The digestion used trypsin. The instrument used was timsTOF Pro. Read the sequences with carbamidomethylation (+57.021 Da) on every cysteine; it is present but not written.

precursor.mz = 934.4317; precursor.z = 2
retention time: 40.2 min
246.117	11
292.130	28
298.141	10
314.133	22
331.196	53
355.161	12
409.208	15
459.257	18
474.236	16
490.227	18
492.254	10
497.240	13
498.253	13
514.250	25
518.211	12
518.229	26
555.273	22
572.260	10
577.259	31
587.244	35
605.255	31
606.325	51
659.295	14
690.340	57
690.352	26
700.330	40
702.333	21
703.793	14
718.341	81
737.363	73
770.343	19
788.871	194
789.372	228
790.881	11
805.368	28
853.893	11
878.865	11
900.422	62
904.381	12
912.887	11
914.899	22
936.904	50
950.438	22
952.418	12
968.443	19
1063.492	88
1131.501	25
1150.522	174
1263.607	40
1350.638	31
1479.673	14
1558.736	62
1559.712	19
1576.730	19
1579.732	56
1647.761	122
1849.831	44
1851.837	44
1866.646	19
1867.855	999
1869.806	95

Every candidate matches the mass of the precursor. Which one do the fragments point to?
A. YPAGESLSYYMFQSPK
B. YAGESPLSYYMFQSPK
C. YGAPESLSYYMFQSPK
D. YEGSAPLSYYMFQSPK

The peptide is YGAPESLSYYMFQSPK (C). Count the b and y ions that match: 16 for A, 16 for B, 20 for C and 13 for D.

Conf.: 99%
Identified fragments:
  331.196 y3
  459.257 y4
  606.325 y5
  737.363 y6
  900.422 y7
  1063.492 y8
  1150.522 y9
  1263.607 y10
  1350.638 y11
  1479.673 y12
  1576.730 y13
  788.871 y13(2+)
  1647.761 y14
  292.130 b3
  518.229 b5
  605.255 b6
  718.341 b7
  805.368 b8
  968.443 b9
  1131.501 b10
  1558.736 y13-18
  1559.712 y13-17
  587.244 b6-18
  700.330 b7-18
  950.438 b9-18
  490.227 a5
  577.259 a6
  1867.855 precursor
  298.141 internal-APE
  314.133 internal-PES
  355.161 internal-GAPE
  514.250 internal-PESLS
  789.372 y13(2+) M+1